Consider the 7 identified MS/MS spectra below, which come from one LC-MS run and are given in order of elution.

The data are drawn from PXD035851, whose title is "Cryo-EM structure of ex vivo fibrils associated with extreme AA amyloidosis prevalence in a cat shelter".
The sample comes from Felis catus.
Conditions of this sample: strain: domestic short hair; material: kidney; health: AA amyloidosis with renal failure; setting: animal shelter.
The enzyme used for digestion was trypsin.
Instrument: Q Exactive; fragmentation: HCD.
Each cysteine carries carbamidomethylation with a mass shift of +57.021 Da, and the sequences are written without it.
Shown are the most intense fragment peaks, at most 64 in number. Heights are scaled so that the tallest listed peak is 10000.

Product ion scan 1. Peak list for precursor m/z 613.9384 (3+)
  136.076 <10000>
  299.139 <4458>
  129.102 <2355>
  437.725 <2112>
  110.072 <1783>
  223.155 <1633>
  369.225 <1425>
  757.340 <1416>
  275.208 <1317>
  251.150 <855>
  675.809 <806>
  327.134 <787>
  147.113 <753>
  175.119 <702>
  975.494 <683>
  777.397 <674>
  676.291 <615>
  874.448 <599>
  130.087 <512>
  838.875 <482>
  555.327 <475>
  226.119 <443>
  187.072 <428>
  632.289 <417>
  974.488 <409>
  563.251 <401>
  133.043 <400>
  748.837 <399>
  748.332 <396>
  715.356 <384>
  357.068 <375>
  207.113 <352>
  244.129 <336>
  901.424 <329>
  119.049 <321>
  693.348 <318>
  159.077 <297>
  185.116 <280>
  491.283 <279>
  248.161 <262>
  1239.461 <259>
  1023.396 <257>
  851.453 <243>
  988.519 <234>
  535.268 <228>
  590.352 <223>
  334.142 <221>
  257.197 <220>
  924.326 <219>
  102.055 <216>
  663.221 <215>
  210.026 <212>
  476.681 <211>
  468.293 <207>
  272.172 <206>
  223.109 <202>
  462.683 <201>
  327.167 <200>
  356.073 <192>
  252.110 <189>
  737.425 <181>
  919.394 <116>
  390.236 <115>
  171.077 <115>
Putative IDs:
1. YYYSCDHNFVTDKK 99%
PTMs: only the fixed ones | Molecular formula: C83H114N20O26S | Calculated mass: 1838.7934 Da | Precursor mass error: -0.0 ppm | Share of listed intensity explained: 61% | Protein's organism: Felis catus | Precursor neutral mass: 1838.793 Da
Peak assignments: {"110.072": "Imm-H", "129.102": "y1-H2O", "130.087": "y1-NH3", "133.043": "Imm-C(cam)", "136.076": "Imm-Y", "147.113": "y1", "244.129": "int. DK", "252.110": "int. HN", "257.197": "y2-H2O", "275.208": "y2", "299.139": "a2", "327.134": "b2", "390.236": "y3", "491.283": "y4", "590.352": "y5", "632.289": "y10 2+", "675.809": "y11 2+", "737.425": "y6", "748.332": "y12-H2O 2+", "748.837": "y12-NH3 2+", "757.340": "y12 2+", "838.875": "y13 2+", "988.519": "y8"}

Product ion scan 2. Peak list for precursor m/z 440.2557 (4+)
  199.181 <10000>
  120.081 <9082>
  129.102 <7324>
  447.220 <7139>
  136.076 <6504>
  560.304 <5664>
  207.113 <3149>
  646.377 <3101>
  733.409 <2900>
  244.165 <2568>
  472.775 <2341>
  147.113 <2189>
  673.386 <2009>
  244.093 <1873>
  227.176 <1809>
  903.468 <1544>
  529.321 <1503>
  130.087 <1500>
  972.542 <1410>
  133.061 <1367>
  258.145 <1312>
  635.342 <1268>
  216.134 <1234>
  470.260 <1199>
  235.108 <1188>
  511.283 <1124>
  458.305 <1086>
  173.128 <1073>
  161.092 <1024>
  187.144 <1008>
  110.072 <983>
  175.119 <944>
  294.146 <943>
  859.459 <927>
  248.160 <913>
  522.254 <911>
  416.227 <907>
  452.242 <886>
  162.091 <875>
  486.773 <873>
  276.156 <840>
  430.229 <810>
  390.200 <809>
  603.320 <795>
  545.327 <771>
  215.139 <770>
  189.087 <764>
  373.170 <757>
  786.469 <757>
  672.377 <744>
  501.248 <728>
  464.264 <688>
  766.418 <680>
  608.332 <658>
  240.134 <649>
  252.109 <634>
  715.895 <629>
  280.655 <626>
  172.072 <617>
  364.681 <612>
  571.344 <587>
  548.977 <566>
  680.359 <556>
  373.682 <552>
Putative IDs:
1. LITSKGDKELLIGNEK 99%
PTMs: none | Molecular formula: C77H136N20O26 | Calculated mass: 1756.9935 Da | Precursor mass error: +0.1 ppm | Share of listed intensity explained: 53% | Protein's organism: Felis catus | Precursor neutral mass: 1756.994 Da
Peak assignments: {"129.102": "y1-H2O", "130.087": "y1-NH3", "147.113": "y1", "161.092": "int. TS-CO", "172.072": "int. GN", "187.144": "int. IT-CO", "189.087": "int. TS", "199.181": "a2", "215.139": "int. IT", "216.134": "int. SK", "227.176": "b2", "244.093": "int. NE", "258.145": "y2-H2O", "276.156": "y2", "280.655": "y5 2+", "373.170": "y3-NH3", "390.200": "y3", "447.220": "y4", "486.773": "b9 2+", "511.283": "y14 3+", "548.977": "y15 3+", "560.304": "y5", "608.332": "y11 2+", "672.377": "y12 2+", "673.386": "y6", "715.895": "y13 2+", "733.409": "b14-NH3 2+", "766.418": "y14 2+", "786.469": "y7", "972.542": "b9"}

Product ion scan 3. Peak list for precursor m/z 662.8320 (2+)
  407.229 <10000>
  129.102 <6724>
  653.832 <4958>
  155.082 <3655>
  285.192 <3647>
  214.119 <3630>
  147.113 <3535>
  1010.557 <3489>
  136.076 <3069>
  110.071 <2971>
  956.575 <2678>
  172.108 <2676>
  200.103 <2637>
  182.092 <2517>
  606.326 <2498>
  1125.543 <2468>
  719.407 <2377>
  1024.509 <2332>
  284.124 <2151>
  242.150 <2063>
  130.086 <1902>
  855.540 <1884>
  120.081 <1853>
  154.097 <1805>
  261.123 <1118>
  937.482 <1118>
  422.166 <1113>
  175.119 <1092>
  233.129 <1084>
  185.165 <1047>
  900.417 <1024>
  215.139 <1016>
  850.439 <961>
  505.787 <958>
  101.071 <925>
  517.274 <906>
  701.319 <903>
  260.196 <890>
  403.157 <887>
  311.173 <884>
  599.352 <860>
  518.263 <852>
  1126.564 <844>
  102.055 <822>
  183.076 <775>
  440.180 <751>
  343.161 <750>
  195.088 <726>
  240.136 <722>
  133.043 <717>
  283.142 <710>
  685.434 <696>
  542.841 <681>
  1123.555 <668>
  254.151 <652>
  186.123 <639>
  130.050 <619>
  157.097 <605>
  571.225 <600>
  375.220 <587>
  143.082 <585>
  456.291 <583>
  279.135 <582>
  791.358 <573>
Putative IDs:
1. QATSSMLAQPYK 99%
PTMs: none | Molecular formula: C57H93N15O19S | Calculated mass: 1323.6493 Da | Precursor mass error: +0.1 ppm | Share of listed intensity explained: 52% | Protein's organism: Felis catus | Precursor neutral mass: 1323.649 Da
Peak assignments: {"101.071": "a1", "129.102": "y1-H2O", "130.086": "y1-NH3", "136.076": "Imm-Y", "147.113": "y1", "172.108": "a2", "182.092": "b2-H2O", "183.076": "b2-NH3", "200.103": "b2", "233.129": "int. PY-CO", "261.123": "int. PY", "283.142": "b3-H2O", "284.124": "b3-NH3", "407.229": "y3", "517.274": "y4-H2O", "518.263": "y4-NH3", "606.326": "y5", "653.832": "precursor-H2O 2+", "701.319": "b7-H2O", "719.407": "y6", "850.439": "y7", "900.417": "b9-H2O", "937.482": "y8", "1024.509": "y9"}

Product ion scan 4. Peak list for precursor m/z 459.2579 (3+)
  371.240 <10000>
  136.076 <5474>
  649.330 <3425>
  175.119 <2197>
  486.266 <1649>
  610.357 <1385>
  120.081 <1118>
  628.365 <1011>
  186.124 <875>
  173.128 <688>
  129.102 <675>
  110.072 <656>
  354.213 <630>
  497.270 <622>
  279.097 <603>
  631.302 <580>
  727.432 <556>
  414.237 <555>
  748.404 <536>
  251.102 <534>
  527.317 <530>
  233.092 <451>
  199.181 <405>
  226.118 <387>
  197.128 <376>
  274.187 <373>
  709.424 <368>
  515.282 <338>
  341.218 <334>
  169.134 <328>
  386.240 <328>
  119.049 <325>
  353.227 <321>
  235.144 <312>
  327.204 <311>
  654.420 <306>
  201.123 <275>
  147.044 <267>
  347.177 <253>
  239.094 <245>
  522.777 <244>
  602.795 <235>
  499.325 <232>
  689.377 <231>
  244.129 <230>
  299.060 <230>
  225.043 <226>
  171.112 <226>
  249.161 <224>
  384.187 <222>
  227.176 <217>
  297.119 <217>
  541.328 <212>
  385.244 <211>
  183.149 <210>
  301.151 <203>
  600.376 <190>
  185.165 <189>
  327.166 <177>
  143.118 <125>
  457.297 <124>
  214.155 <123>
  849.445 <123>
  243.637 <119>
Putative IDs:
1. DKGILTVYDPVR 99%
PTMs: none | Molecular formula: C62H102N16O19 | Calculated mass: 1374.7507 Da | Precursor mass error: +0.8 ppm | Share of listed intensity explained: 78% | Protein's organism: Felis catus | Precursor neutral mass: 1374.752 Da
Peak assignments: {"136.076": "Imm-Y", "143.118": "int. GI-CO", "169.134": "int. PV-CO", "171.112": "int. GI", "173.128": "int. TV-CO", "175.119": "y1", "186.124": "y3 2+", "197.128": "int. PV", "199.181": "int. IL-CO", "201.123": "int. TV", "226.118": "b2-H2O", "227.176": "int. IL", "243.637": "y4 2+", "244.129": "b2", "251.102": "int. YD-CO", "274.187": "y2", "279.097": "int. YD", "301.151": "b3", "353.227": "y3-H2O", "354.213": "y3-NH3", "371.240": "y3", "385.244": "int. GILT", "386.240": "a4", "414.237": "b4", "486.266": "y4", "499.325": "a5", "527.317": "b5", "610.357": "b6-H2O", "628.365": "b6", "649.330": "y5", "709.424": "b7-H2O", "727.432": "b7", "748.404": "y6", "849.445": "y7"}

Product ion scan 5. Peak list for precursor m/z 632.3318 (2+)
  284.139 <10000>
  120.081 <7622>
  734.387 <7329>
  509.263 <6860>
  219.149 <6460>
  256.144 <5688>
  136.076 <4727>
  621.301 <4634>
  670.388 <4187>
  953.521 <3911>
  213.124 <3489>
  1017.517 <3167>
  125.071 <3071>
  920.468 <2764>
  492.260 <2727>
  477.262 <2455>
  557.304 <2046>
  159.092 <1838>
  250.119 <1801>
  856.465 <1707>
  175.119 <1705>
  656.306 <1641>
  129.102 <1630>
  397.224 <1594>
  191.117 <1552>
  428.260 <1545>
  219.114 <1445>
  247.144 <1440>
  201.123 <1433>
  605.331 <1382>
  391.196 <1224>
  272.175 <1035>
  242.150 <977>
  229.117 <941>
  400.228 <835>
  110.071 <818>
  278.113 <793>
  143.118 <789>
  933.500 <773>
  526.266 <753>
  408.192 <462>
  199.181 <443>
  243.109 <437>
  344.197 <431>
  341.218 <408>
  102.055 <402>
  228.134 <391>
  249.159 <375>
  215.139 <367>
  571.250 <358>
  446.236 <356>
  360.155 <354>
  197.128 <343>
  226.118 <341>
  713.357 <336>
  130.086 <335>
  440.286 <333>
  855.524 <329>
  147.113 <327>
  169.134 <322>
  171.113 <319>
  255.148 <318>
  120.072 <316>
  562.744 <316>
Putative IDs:
1. FVPWIEGIM(ox)R 99%
PTMs: oxidation on M9 | Molecular formula: C60H90N14O14S | Calculated mass: 1262.6482 Da | Precursor mass error: +0.7 ppm | Share of listed intensity explained: 55% | Protein's organism: Felis catus | Precursor neutral mass: 1262.649 Da
Peak assignments: {"102.055": "Imm-E", "120.081": "Imm-F", "159.092": "Imm-W", "175.119": "y1", "219.149": "a2", "247.144": "b2", "344.197": "b3", "397.224": "int. PWI", "428.260": "y4-CH4SO", "477.262": "y8-CH4SO 2+", "492.260": "y4", "509.263": "y8 2+", "526.266": "int. PWIE", "557.304": "y5-CH4SO", "621.301": "y5", "670.388": "y6-CH4SO", "734.387": "y6", "856.465": "y7-CH4SO", "920.468": "y7", "953.521": "y8-CH4SO", "1017.517": "y8"}

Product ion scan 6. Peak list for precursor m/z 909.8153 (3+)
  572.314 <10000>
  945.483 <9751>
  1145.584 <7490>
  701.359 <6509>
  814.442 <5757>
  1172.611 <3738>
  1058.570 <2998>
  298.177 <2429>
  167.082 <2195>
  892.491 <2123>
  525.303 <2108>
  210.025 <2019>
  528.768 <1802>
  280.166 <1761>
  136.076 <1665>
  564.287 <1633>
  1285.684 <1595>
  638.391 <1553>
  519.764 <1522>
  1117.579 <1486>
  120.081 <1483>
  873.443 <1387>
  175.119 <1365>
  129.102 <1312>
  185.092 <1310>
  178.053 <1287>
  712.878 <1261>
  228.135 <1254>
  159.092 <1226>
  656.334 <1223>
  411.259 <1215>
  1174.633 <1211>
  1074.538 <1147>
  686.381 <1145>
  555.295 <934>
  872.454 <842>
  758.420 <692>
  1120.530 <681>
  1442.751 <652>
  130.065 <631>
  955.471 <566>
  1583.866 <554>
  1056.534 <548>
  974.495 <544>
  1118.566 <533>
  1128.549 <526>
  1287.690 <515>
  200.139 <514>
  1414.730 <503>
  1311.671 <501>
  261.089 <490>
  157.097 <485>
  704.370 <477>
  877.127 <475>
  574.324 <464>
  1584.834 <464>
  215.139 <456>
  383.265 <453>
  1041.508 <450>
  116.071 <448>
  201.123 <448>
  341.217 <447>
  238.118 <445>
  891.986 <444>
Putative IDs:
1. SLRESLADTTAPSLINIMIEPQATR 99%
PTMs: none | Molecular formula: C116H199N33O40S | Calculated mass: 2726.4273 Da | Precursor mass error: -1.2 ppm | Share of listed intensity explained: 77% | Protein's organism: Felis catus | Precursor neutral mass: 2726.424 Da
Peak assignments: {"157.097": "int. PS-CO", "167.082": "int. PS-H2O", "175.119": "y1", "185.092": "int. PS", "200.139": "int. IN-CO", "201.123": "b2", "228.135": "int. IN", "280.166": "int. PSL-H2O", "298.177": "int. PSL", "341.217": "int. LIN", "411.259": "int. PSLI", "525.303": "int. PSLIN", "528.768": "b10-H2O 2+", "555.295": "b5-H2O", "564.287": "b11-H2O 2+", "572.314": "y5", "638.391": "int. PSLINI", "656.334": "b13-H2O 2+", "686.381": "b6", "701.359": "y6", "712.878": "b14-H2O 2+", "814.442": "y7", "872.454": "b8", "891.986": "b17 2+", "945.483": "y8", "955.471": "b9-H2O", "1056.534": "b10-H2O", "1058.570": "y9", "1074.538": "b10", "1117.579": "a11", "1118.566": "b21-NH3 2+", "1128.549": "b11-NH3", "1145.584": "b11", "1172.611": "y10", "1285.684": "y11", "1311.671": "b13-H2O", "1442.751": "b14"}

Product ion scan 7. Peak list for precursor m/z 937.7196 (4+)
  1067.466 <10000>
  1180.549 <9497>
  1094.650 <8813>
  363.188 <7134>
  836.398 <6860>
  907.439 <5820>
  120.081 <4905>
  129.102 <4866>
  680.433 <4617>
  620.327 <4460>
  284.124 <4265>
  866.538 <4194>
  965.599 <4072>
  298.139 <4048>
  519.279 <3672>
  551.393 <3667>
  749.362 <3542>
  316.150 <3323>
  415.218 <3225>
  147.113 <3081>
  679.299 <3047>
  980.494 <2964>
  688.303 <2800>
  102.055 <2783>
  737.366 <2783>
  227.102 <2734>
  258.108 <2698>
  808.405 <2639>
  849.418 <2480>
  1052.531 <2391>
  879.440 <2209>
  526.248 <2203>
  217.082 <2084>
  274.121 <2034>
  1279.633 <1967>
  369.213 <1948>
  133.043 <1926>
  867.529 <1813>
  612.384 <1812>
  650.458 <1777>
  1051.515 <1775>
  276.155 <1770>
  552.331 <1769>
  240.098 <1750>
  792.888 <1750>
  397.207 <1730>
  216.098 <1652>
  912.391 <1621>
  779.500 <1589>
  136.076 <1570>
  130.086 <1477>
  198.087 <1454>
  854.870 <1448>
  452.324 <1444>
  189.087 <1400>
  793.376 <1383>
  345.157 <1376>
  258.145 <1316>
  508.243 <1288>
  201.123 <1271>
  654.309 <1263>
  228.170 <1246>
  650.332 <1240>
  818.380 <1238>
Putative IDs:
1. DTVVKPLLVEPEGIEQEETFNTVLCASETGVSEK 99%
PTMs: only the fixed ones | Molecular formula: C162H263N39O60S | Calculated mass: 3746.8448 Da | Precursor mass error: +1.2 ppm | Share of listed intensity explained: 72% | Protein's organism: Felis catus | Precursor neutral mass: 3746.849 Da
Peak assignments: {"102.055": "Imm-E", "120.081": "Imm-F", "129.102": "y1-H2O", "130.086": "y1-NH3", "133.043": "Imm-C(cam)", "147.113": "y1", "189.087": "a2", "198.087": "int. NT-H2O", "201.123": "int. TV", "216.098": "int. NT", "217.082": "b2", "227.102": "int. EP", "228.170": "int. VK", "240.098": "int. EQ-H2O", "258.108": "int. EQ", "258.145": "y2-H2O", "274.121": "int. LC", "276.155": "y2", "284.124": "int. PEG", "298.139": "b3-H2O", "316.150": "b3", "345.157": "int. LCA", "363.188": "y3", "397.207": "b4-H2O", "415.218": "b4", "452.324": "int. KPLL", "519.279": "y5", "526.248": "int. PEGIE", "620.327": "y6", "654.309": "int. PEGIEQ", "749.362": "y7", "818.380": "y8-H2O", "836.398": "y8", "866.538": "b8", "907.439": "y9", "965.599": "b9", "1067.466": "y10", "1094.650": "b10", "1180.549": "y11", "1279.633": "y12"}